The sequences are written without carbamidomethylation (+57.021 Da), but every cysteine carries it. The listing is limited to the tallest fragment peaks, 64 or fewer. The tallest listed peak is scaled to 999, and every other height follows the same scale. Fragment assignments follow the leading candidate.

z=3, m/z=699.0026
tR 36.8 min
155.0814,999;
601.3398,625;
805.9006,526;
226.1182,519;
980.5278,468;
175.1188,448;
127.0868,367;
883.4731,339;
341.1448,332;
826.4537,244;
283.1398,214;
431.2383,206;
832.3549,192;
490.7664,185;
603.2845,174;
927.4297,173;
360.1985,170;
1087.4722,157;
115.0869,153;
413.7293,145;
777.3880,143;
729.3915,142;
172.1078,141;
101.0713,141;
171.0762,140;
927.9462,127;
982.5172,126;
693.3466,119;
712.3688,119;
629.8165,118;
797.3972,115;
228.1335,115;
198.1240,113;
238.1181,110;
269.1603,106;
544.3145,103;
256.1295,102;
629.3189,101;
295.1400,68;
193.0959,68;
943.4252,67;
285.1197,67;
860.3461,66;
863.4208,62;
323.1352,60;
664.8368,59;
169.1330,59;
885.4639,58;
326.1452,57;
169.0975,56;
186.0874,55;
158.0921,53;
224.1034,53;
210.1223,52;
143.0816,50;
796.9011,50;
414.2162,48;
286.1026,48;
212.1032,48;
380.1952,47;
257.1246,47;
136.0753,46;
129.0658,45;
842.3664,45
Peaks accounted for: no assignments
Best match: no confident match

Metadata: Organism(s): Homo sapiens. The sample: material: skin, inner arm (sun-protected); extract: insoluble ECM fraction (CNBr digest). Proteolysis was carried out with trypsin. The instrument was LTQ Orbitrap Velos.